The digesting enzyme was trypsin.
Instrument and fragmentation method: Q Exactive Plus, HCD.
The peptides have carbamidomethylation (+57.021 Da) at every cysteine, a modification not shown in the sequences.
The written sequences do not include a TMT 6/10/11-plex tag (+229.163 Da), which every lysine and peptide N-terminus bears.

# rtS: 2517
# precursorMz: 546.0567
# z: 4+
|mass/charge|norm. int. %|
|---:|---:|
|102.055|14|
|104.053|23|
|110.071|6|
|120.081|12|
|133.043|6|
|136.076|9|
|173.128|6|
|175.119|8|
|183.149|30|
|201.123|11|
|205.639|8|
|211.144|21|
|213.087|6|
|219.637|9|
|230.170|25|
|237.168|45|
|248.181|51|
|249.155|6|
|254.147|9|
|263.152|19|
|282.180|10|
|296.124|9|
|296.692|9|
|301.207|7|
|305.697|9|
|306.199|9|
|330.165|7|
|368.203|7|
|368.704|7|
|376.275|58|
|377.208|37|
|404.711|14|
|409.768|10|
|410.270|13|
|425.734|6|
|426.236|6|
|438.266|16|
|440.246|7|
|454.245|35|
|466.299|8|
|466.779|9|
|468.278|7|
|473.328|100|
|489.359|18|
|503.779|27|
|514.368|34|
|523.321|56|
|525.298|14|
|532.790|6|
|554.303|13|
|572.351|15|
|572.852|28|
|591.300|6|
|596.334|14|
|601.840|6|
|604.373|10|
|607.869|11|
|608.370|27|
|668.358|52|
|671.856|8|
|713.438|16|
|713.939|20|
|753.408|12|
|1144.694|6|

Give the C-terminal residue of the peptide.
Lysine, symbol K.

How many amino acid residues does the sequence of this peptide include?
Its length is 15 residues.

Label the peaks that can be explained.
102.055 is imm E, 104.053 is imm M, 110.071 is imm H, 230.170 is cleaved tag, 237.168 is y2++, 330.165 is int TLD, 376.275 is y1, 404.711 is b5++, 454.245 is b6++, 468.278 is b2, 473.328 is y2, 503.779 is b7++, 554.303 is b8++, 596.334 is b3, 601.840 is b9-H2O++, 604.373 is y3, 668.358 is b10++

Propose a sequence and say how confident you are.
THQPDVVTLDIEMPK (0.99)

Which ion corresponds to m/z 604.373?
m/z 604.373 represents y3, namely the last 3 residues (MPK), charge 1+.

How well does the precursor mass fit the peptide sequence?
By calculation the m/z is 546.0552, which means an error of +2.8 ppm.

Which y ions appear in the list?
y1, y2 and y3.

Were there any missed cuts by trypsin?
No, none.